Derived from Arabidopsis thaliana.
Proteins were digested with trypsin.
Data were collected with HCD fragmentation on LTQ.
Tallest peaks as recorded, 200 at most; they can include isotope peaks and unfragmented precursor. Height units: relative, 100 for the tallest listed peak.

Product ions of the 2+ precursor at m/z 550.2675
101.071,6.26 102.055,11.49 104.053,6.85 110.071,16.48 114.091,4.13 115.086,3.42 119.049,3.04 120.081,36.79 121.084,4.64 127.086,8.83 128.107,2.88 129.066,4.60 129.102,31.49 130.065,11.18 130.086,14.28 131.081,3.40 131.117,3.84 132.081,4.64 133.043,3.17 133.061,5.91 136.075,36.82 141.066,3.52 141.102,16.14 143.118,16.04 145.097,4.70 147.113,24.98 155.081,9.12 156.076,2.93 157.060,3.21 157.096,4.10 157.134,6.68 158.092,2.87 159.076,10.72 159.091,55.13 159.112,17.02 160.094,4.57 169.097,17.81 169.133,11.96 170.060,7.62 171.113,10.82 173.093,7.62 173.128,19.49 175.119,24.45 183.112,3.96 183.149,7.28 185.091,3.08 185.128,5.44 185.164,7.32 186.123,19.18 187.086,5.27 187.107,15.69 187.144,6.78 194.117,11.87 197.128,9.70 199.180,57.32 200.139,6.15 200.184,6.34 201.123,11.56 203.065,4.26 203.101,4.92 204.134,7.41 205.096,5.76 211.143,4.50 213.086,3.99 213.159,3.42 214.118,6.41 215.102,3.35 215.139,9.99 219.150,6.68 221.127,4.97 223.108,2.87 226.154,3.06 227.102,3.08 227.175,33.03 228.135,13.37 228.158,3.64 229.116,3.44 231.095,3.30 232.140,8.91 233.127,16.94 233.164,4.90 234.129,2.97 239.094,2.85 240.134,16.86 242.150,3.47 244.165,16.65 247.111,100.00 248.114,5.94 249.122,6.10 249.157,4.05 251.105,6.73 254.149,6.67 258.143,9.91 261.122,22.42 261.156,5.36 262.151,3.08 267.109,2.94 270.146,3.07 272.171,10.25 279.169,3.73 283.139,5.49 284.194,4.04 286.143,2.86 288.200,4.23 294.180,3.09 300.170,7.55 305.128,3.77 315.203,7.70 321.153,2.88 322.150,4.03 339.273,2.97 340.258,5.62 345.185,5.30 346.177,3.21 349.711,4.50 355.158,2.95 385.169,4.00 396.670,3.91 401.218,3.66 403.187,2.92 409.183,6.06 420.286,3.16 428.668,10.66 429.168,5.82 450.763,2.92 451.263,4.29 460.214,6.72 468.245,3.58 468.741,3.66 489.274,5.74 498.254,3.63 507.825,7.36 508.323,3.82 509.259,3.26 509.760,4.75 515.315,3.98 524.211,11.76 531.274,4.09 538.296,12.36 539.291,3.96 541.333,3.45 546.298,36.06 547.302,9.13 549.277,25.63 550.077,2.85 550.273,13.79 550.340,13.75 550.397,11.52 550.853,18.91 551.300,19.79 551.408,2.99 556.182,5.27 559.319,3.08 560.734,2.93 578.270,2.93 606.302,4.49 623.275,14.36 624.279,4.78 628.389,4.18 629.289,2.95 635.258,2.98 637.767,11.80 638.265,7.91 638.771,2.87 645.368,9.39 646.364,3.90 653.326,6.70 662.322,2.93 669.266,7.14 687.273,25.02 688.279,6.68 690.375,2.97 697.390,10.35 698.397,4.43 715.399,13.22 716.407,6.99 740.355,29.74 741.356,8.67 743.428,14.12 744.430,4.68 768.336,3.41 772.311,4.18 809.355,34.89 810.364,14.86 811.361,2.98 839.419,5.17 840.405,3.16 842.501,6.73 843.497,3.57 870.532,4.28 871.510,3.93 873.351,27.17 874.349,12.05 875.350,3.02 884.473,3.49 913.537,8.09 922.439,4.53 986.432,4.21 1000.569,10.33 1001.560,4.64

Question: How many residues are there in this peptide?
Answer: 8 residues in total.

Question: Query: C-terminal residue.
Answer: Arginine, R.

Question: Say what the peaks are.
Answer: 175.119 y1 +R, 262.151 y2 +S, 409.183 y3 +M[Oxidation], 524.211 y4 +D, 687.273 y5 +Y, 873.351 y6 +W, 986.432 y7 +L, 227.175 b2 +IL, 158.092 y1-NH3, 345.185 y3-CH4SO, 460.214 y4-CH4SO, 623.275 y5-CH4SO, 669.266 y5-H2O, 809.355 y6-CH4SO, 428.668 y6-NH3++, 922.439 y7-CH4SO, 199.180 a2, 104.053 imm. M, 136.075 imm. Y, 159.091 imm. W, 160.094 imm. W M+1, 200.184 a2 M+1, 429.168 y6-NH3++ M+1, 624.279 y5-CH4SO M+1, 688.279 y5 M+1, 810.364 y6-CH4SO M+1, 811.361 y6-CH4SO M+2, 874.349 y6 M+1, 875.350 y6 M+2

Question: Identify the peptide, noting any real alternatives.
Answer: ILWYDM[Oxidation]SR
Assignment confidence: 99%
Probable co-eluting peptide: VSAVDLSLAPK, 2+, precursor 550.32. Ions: 147.113 y1, 187.107 b2, 244.165 y2, 258.143 b3, 315.203 y3, 515.315 y5, 743.428 y7, 913.537 y9, 1000.569 y10